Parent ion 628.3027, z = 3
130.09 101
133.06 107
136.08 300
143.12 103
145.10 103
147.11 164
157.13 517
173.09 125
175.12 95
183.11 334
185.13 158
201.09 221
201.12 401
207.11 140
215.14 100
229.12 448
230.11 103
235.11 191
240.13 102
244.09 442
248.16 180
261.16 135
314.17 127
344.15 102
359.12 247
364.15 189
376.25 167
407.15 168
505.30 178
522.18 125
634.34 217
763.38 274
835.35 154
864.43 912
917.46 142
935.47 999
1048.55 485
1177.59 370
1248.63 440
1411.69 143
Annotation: 147.11 (y1) | 248.16 (y2) | 376.25 (y3) | 505.30 (y4) | 634.34 (y5) | 763.38 (y6) | 864.43 (y7) | 935.47 (y8) | 1048.55 (y9) | 1177.59 (y10) | 1248.63 (y11) | 1411.69 (y12) | 229.12 (b2) | 344.15 (b3) | 835.35 (b7) | 130.09 (y1-NH3) | 917.46 (y8-H2O) | 201.12 (a2) | 145.10 (internal-AT-CO) | 157.13 (internal-LA-CO) | 173.09 (internal-AT) | 185.13 (internal-LA) | 201.09 (internal-AE) | 207.11 (internal-YA-CO) | 235.11 (internal-YA) | 244.09 (internal-DQ) | 314.17 (internal-AEL) | 359.12 (internal-DDQ) | 364.15 (internal-YAE) | 407.15 (internal-DQY) | 522.18 (internal-DDQY) | 136.08 (immonium Y)
ID: LDDQYAELATEEEKTK (high)
Molecular formula: C80H127N19O33
Monoisotopic mass: 1881.8844 Da
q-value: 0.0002
Species: Verticillium dahliae
Observed mass: 1881.886 Da
Stretches of unproven order: L1-D2

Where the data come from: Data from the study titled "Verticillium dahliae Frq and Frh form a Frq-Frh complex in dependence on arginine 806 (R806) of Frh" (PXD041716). The sample material stems from Verticillium dahliae JR2. Experimental condition: strain: JR2; material: mycelium; medium: simulated xylem medium; time: 2 days; extract: GFP pull-down eluate. Enzyme used for proteolysis: trypsin. The experiment used Q Exactive HF as its mass spectrometer. Note that fragments of known charge are reported as if singly charged.